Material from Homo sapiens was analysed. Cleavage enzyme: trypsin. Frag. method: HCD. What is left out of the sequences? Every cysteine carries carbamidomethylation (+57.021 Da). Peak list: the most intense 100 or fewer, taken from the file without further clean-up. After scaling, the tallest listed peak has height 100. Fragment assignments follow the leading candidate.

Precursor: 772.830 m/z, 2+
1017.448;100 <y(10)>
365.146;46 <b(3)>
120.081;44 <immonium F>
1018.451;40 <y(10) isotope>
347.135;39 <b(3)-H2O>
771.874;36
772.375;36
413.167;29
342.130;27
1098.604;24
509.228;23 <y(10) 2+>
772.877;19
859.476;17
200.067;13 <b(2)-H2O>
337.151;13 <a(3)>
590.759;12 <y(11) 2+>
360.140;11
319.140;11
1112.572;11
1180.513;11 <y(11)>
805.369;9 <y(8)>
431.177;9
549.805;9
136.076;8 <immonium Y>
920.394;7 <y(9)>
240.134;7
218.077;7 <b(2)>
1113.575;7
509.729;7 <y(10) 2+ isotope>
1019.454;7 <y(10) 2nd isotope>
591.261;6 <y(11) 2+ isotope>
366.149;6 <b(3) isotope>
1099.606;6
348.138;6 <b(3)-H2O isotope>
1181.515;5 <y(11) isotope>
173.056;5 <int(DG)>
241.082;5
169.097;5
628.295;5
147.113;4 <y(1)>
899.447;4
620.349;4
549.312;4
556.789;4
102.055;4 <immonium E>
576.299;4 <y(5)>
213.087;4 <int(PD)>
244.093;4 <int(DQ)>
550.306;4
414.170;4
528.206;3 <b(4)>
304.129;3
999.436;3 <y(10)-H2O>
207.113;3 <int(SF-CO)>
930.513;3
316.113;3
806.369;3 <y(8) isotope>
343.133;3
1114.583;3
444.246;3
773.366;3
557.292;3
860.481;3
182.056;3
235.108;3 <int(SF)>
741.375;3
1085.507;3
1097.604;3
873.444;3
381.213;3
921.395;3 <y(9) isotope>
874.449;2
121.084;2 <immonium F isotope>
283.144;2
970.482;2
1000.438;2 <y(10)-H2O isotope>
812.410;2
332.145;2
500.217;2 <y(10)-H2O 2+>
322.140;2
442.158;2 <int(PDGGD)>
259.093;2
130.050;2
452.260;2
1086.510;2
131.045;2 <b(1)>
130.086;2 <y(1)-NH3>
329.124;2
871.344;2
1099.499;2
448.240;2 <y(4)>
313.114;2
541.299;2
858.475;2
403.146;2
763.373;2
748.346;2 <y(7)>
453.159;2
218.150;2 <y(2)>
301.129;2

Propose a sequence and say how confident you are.
(+43.01)-SSFYPDGGDQETAK - very strong

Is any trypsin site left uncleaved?
The peptide contains none.

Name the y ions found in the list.
y1, y2, y4, y5, y7, y8, y9, y10 and y11.

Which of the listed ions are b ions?
b1, b2, b3 and b4.

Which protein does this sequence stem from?
Bcl-2-associated transcription factor 1 (BCLAF1, Q9NYF8), residues 319 to 332.